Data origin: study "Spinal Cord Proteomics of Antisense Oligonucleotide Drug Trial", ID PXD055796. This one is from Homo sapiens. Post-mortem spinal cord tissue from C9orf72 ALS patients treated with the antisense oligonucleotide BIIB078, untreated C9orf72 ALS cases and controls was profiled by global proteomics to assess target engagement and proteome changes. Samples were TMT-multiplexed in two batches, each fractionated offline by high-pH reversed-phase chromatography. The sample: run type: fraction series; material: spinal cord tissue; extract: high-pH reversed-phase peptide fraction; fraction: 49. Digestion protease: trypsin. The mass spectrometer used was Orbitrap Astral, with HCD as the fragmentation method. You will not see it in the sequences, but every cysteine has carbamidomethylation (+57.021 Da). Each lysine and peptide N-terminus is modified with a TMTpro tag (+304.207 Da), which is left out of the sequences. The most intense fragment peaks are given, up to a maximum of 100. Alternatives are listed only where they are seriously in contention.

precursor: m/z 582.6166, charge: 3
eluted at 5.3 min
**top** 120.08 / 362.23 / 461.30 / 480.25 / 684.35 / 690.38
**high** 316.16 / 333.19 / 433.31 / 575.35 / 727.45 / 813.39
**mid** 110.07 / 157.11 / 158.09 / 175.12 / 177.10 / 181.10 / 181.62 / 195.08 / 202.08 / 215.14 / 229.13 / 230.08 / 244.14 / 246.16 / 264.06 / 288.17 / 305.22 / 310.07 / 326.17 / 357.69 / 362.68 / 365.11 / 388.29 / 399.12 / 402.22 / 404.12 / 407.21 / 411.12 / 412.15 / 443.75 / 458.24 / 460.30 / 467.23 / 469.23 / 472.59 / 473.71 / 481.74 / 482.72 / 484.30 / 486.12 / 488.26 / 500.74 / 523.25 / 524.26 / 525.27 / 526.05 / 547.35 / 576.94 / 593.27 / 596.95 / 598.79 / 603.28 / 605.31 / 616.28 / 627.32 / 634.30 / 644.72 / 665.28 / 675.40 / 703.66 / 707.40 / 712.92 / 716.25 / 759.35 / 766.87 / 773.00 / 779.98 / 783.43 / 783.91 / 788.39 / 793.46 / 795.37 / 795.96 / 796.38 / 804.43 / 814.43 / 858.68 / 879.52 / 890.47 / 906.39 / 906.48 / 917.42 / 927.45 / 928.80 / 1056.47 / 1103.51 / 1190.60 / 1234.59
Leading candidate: GVNDNEEGFFSAR (confidence 99%)
PTMs: only the fixed ones | Precursor error: -3.5 ppm | Explained intensity: 52% | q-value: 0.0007 | Precursor neutral mass: 1744.828 Da
Matched peaks: {"y1": 175.12, "y2": 246.16, "y3": 333.19, "y4": 480.25, "y5": 627.32, "y6": 684.35, "y7": 813.39, "y9": 1056.47, "b1": 362.23, "b2": 461.30, "b3": 575.35, "b4": 690.38, "b5": 804.43, "y1-H2O": 157.11, "y1-NH3": 158.09, "y2-NH3": 229.13, "y3-NH3": 316.16, "y7-H2O": 795.37, "y7-NH3": 796.38, "a2": 433.31, "a3": 547.35, "parent-NH3^3": 576.94, "int ND-CO": 202.08, "int ND": 230.08, "immonium F": 120.08}